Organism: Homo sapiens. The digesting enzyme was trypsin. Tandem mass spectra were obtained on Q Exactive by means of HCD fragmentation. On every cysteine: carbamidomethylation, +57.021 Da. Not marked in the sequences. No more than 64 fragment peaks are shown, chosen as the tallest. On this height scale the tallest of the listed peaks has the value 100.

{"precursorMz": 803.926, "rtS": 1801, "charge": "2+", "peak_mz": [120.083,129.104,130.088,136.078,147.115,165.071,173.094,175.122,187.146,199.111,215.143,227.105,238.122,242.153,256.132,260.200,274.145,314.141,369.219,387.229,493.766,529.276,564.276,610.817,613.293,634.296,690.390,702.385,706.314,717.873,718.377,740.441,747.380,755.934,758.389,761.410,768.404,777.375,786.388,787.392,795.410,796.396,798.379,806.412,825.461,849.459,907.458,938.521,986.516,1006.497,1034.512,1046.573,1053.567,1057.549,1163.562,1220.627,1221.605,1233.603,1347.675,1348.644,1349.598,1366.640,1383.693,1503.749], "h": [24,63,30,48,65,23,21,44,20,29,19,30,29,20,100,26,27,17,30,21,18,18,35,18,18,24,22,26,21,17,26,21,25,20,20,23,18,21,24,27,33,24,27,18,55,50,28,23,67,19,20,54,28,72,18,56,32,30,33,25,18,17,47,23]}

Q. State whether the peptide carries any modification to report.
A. Modifications to report: none.

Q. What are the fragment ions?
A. 120.083 imm(F), 129.104 y1-18, 130.088 y1-17, 136.078 imm(Y), 147.115 y1, 173.094 b2, 187.146 internal-TL-28, 215.143 internal-TL, 256.132 b3-18, 260.200 y2, 274.145 b3, 369.219 b4-18, 387.229 b4, 493.766 y8^2, 529.276 y9^2, 610.817 y10^2, 702.385 y6, 717.873 y12^2, 718.377 y12^2+i, 758.389 b7, 768.404 y13^2, 795.410 p-17^2, 849.459 y7, 986.516 y8, 1034.512 b9, 1057.549 y9, 1220.627 y10, 1233.603 b11

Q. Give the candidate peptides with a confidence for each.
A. ATTLYAHFEQANIK, confident

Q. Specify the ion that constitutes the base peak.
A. The ion at m/z 256.132 is b3-18, corresponding to the first 3 residues (ATT), charge 1+ after loss of water.

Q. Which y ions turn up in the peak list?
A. y1, y2, y6, y7, y8, y9, y10, y12 and y13.

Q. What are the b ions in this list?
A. b2, b3, b4, b7, b9 and b11.

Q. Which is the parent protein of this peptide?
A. Nucleoporin p54 (NUP54, Q7Z3B4), residues 258 to 271.